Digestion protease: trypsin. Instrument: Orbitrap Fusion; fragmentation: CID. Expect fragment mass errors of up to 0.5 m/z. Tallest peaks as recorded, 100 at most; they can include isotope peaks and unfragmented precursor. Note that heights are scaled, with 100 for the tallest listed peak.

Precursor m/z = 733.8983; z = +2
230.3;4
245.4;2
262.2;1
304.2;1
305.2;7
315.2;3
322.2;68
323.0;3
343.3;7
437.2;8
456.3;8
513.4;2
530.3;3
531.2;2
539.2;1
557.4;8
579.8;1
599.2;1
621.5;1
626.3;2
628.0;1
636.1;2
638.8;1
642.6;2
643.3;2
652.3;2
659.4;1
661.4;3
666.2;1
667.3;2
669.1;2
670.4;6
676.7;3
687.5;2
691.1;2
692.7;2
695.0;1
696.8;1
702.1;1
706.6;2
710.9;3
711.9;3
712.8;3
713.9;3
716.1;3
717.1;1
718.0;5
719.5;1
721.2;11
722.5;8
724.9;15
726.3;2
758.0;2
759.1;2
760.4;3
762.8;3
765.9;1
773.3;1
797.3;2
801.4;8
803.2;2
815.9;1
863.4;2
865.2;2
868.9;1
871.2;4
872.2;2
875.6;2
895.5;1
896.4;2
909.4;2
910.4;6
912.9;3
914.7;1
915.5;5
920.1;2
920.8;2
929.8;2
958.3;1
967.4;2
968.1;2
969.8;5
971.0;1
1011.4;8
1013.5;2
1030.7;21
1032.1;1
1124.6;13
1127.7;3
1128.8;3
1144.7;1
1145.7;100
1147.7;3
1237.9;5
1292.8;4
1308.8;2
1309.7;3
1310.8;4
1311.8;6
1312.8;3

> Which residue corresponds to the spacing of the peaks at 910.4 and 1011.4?
That is a gap of 101.0, so it matches threonine (T) (residue mass 101.0).

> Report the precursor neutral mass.
Neutral mass = 2 × (m/z − 1.00728) = 1465.782 Da.

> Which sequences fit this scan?
(tmt)-LLTLMNDDFR
Probability: 99%
Not ruled out: none close

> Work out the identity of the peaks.
1145.7 -> b8; 322.2 -> y2; 1030.7 -> b7; 724.9 -> precursor-H2O 2+; 1124.6 -> y9; 1011.4 -> y8; 437.2 -> y3; 557.4 -> b3; 456.3 -> b2; 801.4 -> b5; 305.2 -> y2-NH3; 343.3 -> b1; 670.4 -> b4; 910.4 -> y7; 915.5 -> b6; 1292.8 -> b9; 1127.7 -> b8-H2O; 315.2 -> a1; 1128.8 -> b8-H2O 13C; 797.3 -> y6

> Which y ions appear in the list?
y2, y3, y6, y7, y8 and y9.

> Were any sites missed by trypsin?
It has none.

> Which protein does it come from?
sn-1-specific diacylglycerol lipase (PAPYR_246, A0ABQ8V050), residues 43 to 52.

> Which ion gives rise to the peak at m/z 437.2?
That peak, m/z 437.2, is y3: the last 3 residues (DFR), charge 1+.